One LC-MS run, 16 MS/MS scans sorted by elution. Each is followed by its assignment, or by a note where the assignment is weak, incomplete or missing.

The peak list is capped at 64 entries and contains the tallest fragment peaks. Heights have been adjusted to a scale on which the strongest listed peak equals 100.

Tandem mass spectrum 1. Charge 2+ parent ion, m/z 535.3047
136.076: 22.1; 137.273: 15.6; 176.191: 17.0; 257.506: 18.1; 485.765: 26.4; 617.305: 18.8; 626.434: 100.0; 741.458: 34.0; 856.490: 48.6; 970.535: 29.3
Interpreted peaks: y5 626.434, y7 856.490, y6 741.458, y8 970.535, y8^2+ 485.765
Potential peptides:
1. VNDDPILRK - confident, 99%
Mods: none; Chemical formula: C46H80N14O15; Mass error: +2.0 ppm; Backbone bonds with an ion: 4 of 8; Observed mass: 1068.595 Da

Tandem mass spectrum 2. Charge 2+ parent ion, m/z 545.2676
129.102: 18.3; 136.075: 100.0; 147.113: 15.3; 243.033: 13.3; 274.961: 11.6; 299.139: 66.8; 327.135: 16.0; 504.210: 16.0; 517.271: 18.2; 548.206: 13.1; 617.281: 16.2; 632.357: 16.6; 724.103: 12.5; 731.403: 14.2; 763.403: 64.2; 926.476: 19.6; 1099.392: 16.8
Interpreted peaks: Y immonium 136.075, a2 299.139, y6 763.403, y7 926.476, y1-18 129.102, y5 632.357, b2 327.135, int. MEDK 504.210, y1 147.113
Potential peptides:
1. YYMEDKIK - confident, 99%
Mods: none; Chemical formula: C50H76N10O15S; Mass error: -0.5 ppm; Backbone bonds with an ion: 4 of 7; Observed mass: 1088.521 Da

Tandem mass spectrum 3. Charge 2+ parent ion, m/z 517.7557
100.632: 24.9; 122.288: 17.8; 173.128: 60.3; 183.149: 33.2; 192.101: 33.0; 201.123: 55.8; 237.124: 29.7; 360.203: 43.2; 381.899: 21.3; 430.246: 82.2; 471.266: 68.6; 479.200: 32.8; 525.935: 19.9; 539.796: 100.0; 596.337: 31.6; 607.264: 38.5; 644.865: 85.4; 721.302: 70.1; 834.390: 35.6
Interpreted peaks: y8 721.302, a2 173.128, b2 201.123, y7 607.264, y9 834.390, y5 479.200
Potential peptides:
1. SLLNGACGGSR - fairly confident, 90%
Mods: none; Chemical formula: C40H71N15O15S; Mass error: -0.6 ppm; Backbone bonds with an ion: 4 of 10; Observed mass: 1033.497 Da

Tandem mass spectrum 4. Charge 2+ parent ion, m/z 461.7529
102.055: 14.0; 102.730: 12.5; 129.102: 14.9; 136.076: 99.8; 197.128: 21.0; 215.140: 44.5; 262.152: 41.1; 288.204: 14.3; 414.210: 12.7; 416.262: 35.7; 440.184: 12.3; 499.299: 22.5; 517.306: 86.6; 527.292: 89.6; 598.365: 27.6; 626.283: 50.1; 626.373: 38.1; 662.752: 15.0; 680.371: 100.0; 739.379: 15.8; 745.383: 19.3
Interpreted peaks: y5 680.371, Y immonium 136.076, y4 517.306, a2 215.140, y3 416.262, y4-18 499.299, y2 288.204, a1 102.055
Potential peptides:
1. ELYTQIR - confident, 98%
Mods: none; Chemical formula: C41H67N11O13; Mass error: -0.8 ppm; Backbone bonds with an ion: 4 of 6; Observed mass: 921.491 Da

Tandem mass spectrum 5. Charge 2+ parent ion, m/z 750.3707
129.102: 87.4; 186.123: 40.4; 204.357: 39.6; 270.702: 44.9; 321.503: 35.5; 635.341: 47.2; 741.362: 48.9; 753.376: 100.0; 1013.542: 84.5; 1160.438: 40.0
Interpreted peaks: y6 753.376, y1-18 129.102, y8 1013.542, prec-18^2+ 741.362, y11^2+ 635.341, int. GK 186.123
Potential peptides:
1. DDAGKFIGEYKEK - fairly confident, 90%
Mods: none; Chemical formula: C67H102N16O23; Mass error: -2.3 ppm; Backbone bonds with an ion: 3 of 12; Observed mass: 1498.727 Da

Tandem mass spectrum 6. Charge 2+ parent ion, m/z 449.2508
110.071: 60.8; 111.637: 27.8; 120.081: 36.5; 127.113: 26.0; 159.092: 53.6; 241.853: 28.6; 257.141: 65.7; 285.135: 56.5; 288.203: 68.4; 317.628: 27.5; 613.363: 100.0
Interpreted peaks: y5 613.363, y2 288.203, a2 257.141, H immonium 110.071, b2 285.135, F immonium 120.081
Potential peptides:
1. HFPLDIR - leaning, 75%
Observed mass: 896.487 Da

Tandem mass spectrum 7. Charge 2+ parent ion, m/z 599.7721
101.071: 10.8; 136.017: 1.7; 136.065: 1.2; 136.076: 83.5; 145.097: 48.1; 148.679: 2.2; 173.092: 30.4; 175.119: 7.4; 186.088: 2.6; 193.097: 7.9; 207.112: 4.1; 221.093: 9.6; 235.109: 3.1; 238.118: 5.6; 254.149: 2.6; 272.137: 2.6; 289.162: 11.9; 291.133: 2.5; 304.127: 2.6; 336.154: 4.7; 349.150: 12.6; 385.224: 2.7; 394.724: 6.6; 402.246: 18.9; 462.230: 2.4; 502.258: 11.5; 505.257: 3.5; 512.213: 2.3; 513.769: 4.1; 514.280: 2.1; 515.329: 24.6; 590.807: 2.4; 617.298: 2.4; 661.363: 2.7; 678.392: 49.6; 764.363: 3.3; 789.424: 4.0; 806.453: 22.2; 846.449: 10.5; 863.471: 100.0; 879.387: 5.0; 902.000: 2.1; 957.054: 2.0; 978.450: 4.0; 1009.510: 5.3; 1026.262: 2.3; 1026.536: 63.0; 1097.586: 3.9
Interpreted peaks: Y immonium 136.076, y4 502.258, b2 221.093, a2 193.097, y1 175.119, y7 879.387, y8 978.450, y6 764.363, y5 617.298
Potential peptides:
1. GYVDFDPETR - confident, 99%
Mods: none; Chemical formula: C53H75N13O19; Mass error: -0.5 ppm; Backbone bonds with an ion: 6 of 9; Observed mass: 1197.530 Da
Further peaks fit a co-eluting peptide: TAYGQYLINR, 2+, precursor 599.81. Ions: b2 173.092, y2 289.162, b3 336.154, y3 402.246, y4 515.329, y5 678.392, y6 806.453, y7 863.471, y8 1026.536

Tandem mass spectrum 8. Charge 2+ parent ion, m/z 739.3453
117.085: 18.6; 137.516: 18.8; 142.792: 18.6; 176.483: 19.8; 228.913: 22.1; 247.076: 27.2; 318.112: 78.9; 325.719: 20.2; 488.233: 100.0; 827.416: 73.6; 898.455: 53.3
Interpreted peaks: y4 488.233, b3 318.112, y7 827.416, y8 898.455, b2 247.076
Potential peptides:
1. MDAYVAPEIPEDK - fairly confident, 90%
Mods: none; Chemical formula: C65H100N14O23S; Mass error: -3.1 ppm; Backbone bonds with an ion: 5 of 12; Observed mass: 1476.676 Da

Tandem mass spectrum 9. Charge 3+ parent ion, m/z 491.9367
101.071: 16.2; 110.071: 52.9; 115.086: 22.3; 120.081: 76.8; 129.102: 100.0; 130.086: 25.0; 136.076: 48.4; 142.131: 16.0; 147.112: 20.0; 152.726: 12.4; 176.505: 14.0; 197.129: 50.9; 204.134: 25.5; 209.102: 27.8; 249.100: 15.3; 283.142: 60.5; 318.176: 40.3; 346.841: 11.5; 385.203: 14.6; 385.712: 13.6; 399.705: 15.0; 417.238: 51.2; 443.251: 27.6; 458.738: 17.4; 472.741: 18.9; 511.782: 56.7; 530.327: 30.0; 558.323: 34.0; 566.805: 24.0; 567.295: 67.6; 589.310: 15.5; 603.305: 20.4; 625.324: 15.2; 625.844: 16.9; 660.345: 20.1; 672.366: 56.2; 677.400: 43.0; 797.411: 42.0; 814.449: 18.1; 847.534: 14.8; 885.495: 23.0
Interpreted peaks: y1-18 129.102, F immonium 120.081, y10-17^2+ 567.295, y9^2+ 511.782, H immonium 110.071, y4 417.238, a2 197.129, y6 677.400, b7 797.411, y3 318.176, y5 530.327, int. HA 209.102, y8^2+ 443.251, y2 204.134, y1-17 130.086, y8 885.495, b6 660.345, y1 147.112, b8^2+ 472.741, y7 814.449, Q immonium 101.071, b5 589.310
Potential peptides:
1. (pyro)-QLVQHAHFLVNGK - confident, 99%
Mods: cyclisation to pyroglutamate on the N-terminus; Chemical formula: C68H104N20O17; Mass error: -0.4 ppm; Backbone bonds with an ion: 9 of 12; Observed mass: 1472.788 Da

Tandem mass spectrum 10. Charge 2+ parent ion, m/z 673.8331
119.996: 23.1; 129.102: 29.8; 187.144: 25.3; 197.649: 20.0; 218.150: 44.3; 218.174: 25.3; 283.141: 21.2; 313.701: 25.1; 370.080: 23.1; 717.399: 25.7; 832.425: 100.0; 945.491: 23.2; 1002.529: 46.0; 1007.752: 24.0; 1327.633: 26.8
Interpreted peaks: y7 832.425, y9 1002.529, y2 218.150, y1-18 129.102, y6 717.399, y8 945.491
Potential peptides:
1. ENTGIDAIEWAK - fairly confident, 90%
Mods: none; Chemical formula: C59H91N15O21; Mass error: +0.2 ppm; Backbone bonds with an ion: 5 of 11; Observed mass: 1345.652 Da

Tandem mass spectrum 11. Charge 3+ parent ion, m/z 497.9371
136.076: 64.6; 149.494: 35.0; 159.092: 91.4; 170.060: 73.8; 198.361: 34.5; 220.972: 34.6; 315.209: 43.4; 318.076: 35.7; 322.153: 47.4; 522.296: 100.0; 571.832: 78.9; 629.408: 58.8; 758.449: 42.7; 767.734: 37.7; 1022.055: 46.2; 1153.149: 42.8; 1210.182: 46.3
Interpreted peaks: y10^2+ 522.296, W immonium 159.092, y11^2+ 571.832, Y immonium 136.076, y6 629.408, a2 322.153, y6^2+ 315.209, y7 758.449
Potential peptides:
1. WYVVDAEGKVLGR - fairly confident, 90%
Mods: none; Chemical formula: C69H106N18O19; Mass error: +0.9 ppm; Backbone bonds with an ion: 4 of 12; Observed mass: 1490.789 Da

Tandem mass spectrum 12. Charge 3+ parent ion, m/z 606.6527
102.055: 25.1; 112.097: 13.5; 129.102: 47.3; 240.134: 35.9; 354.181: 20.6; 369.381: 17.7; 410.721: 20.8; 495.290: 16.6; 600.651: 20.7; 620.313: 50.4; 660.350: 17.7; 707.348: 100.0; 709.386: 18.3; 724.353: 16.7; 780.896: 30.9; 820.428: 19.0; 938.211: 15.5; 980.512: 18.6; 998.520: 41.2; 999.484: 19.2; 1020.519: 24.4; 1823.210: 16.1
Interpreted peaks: y6 707.348, y5 620.313, y1-18 129.102, b9 998.520, b2-18 240.134, y14^2+ 780.896, a1 102.055, y9 1020.519, y7^2+ 410.721, prec-18^3+ 600.651, y6^2+ 354.181, y7 820.428, b9-18 980.512, b6-18 709.386, y13^2+ 724.353
Potential peptides:
1. EKLEQVAAEISGMERK - fairly confident, 90%
Mods: none; Chemical formula: C76H132N22O27S; Mass error: +0.5 ppm; Backbone bonds with an ion: 6 of 15; Observed mass: 1816.936 Da

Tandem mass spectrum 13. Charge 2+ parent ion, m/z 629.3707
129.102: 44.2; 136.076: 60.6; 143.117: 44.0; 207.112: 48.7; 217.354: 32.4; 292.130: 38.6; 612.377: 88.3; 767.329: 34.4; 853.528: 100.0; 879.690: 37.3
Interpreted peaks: y7 853.528, y5 612.377, a2 207.112, b3 292.130
Potential peptides:
1. SFGIIQPIQVR - fairly confident, 90%
Mods: none; Chemical formula: C58H96N16O15; Mass error: +2.2 ppm; Backbone bonds with an ion: 3 of 10; Observed mass: 1256.727 Da

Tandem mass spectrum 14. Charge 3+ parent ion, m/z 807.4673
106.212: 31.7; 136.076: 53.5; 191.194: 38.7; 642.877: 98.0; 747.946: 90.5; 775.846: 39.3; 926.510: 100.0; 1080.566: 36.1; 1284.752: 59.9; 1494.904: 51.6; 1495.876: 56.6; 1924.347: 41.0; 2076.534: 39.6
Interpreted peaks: b10 926.510, y11^2+ 642.877, y13^2+ 747.946, y11 1284.752, y13 1494.904
Potential peptides:
1. RTGASVSGPIPLPTDKEVITILR - tentative, 60%
Observed mass: 2419.380 Da

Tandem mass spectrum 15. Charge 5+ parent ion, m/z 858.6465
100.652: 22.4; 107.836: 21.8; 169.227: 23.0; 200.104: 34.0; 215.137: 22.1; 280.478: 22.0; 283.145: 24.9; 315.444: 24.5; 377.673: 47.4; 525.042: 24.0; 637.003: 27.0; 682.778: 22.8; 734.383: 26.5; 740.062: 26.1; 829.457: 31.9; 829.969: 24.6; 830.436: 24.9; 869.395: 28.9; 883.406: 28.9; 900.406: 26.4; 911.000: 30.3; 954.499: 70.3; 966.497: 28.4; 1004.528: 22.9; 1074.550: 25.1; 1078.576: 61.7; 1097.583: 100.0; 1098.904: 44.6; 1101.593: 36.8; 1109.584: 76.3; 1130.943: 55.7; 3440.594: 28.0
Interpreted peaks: y30^3+ 1097.583, y20^2+ 1109.584, y17^2+ 954.499, y29^3+ 1078.576, b2 200.104, y15^2+ 829.457, y16^2+ 911.000, b9 900.406, y20^3+ 740.062
Potential peptides:
1. QAIDGDTAQVGPQIAEHLNIPNVSYAEDIKVEGDSVIVKR - tentative, 60%
Observed mass: 4288.196 Da

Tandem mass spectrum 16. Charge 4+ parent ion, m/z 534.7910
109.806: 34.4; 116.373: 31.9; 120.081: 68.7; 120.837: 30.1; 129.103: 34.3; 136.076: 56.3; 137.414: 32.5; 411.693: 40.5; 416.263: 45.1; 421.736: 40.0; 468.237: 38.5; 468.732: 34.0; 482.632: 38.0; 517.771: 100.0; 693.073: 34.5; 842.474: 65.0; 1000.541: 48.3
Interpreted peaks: b10^2+ 517.771, F immonium 120.081, y7 842.474, b8^2+ 411.693, y7^2+ 421.736, b9^2+ 468.237, y1-18 129.103
Potential peptides:
1. HGARVEGDLVFIPEELLNK - tentative, 60%
Observed mass: 2135.135 Da

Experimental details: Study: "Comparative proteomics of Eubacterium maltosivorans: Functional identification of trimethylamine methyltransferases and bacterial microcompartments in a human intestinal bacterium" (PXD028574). Source organism: Eubacterium maltosivorans. Eubacterium maltosivorans, a human gut bacterium, was grown on different quaternary amines (carnitine, choline, betaine) and a further condition to identify proteins such as trimethylamine methyltransferases and bacterial microcompartment proteins involved in their degradation. Each condition was done in two biological replicates and analysed by shotgun proteomics. The sample: material: cells; medium: basal medium with 2.5 g/L peptone and 2.5 g/L yeast extract; treatment: carnitine; dose: 20 mM; time: late exponential phase. Enzyme used for proteolysis: trypsin. For these measurements the instrument was Orbitrap Exploris 480 and fragmentation was done by HCD.